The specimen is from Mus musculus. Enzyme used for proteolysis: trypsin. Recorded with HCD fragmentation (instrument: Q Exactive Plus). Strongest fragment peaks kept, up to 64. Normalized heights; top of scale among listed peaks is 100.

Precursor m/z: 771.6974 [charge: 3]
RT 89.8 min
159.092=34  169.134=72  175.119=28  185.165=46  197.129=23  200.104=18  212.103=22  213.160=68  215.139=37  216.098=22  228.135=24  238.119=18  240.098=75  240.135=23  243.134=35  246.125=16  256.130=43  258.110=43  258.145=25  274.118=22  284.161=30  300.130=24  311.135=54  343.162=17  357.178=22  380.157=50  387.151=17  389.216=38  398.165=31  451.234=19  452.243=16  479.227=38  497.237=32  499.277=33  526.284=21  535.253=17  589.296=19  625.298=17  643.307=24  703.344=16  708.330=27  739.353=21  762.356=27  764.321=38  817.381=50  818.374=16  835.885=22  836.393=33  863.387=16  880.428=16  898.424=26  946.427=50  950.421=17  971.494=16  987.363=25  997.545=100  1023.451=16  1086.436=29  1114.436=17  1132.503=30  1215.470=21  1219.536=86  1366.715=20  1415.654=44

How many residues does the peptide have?
Length: 21 residues.

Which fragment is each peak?
159.09 -> immonium W, 238.12 -> int(PGT-H2O), 240.10 -> b2-H2O, 256.13 -> int(PGT), 258.11 -> b2, 258.15 -> y2-NH3, 284.16 -> int(PVS), 300.13 -> int(NNA), 311.14 -> b3-H2O, 343.16 -> y6-H2O++, 389.22 -> y3, 398.17 -> b4-H2O, 497.24 -> b5-H2O, 589.30 -> y5, 625.30 -> b6-H2O, 643.31 -> b6, 703.34 -> y6, 708.33 -> y12++, 817.38 -> y7, 835.89 -> y15++, 836.39 -> y15++ 13C, 880.43 -> b9-H2O, 898.42 -> b9, 946.43 -> y8, 1132.50 -> y9, 1219.54 -> y10, 1415.65 -> y12

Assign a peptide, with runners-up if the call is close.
{"EQASVQPGTPVSWENNAENQK": "99%"}

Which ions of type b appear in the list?
b2, b6 and b9.

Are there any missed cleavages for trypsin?
None.

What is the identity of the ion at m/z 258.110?
The signal at m/z 258.110 corresponds to b2, namely the first 2 residues (EQ), charge 1+.